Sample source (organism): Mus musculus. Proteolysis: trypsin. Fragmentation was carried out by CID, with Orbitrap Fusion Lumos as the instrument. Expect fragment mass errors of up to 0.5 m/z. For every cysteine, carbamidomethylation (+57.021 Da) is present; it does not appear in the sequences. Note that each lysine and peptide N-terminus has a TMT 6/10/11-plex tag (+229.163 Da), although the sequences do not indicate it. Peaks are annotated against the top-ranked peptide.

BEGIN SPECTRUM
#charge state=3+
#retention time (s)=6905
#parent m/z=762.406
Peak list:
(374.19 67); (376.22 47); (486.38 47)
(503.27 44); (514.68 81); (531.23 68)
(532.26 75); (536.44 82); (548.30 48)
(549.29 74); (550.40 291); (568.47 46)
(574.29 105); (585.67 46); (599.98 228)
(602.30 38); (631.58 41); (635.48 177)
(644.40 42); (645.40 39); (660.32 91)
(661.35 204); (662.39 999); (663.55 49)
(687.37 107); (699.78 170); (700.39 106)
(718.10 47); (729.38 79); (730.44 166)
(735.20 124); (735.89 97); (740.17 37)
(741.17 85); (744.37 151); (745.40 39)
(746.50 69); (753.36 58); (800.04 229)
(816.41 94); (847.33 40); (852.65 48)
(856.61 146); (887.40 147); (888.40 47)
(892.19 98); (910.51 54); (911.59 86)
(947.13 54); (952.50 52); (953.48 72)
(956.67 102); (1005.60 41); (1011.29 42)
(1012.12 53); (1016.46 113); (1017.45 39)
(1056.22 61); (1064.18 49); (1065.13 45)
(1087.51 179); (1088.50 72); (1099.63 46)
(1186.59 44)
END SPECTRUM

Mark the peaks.
374.19 → y3 +AQR
503.27 → y4 +E
574.29 → y5 +A
687.37 → y6 +L
816.41 → y7 +E
887.40 → y8 +A
1016.46 → y9 +E
1087.51 → y10 +A
1186.59 → y11 +V
602.30 → b3 +TRD
514.68 → b8²⁺
1099.63 → b9 +A
550.40 → b9²⁺
599.98 → b10²⁺ +V
635.48 → b11²⁺ +A
699.78 → b12²⁺ +E
735.20 → b13²⁺ +A
800.04 → b14²⁺ +E
856.61 → b15²⁺ +L
892.19 → b16²⁺ +A
956.67 → b17²⁺ +E
1056.22 → b19²⁺ +AQ
953.48 → b7-H2O
888.40 → y8 13C
1017.45 → y9 13C
1088.50 → y10 13C

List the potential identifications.
#1 TRDLGAQGAVAEAELAEAQR (confidence 99%)

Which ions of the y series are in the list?
y3, y4, y5, y6, y7, y8, y9, y10 and y11.

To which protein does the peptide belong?
Laminin subunit alpha-5 (Lama5, Q61001), residues 2330 to 2349 (shared; other genes: 1).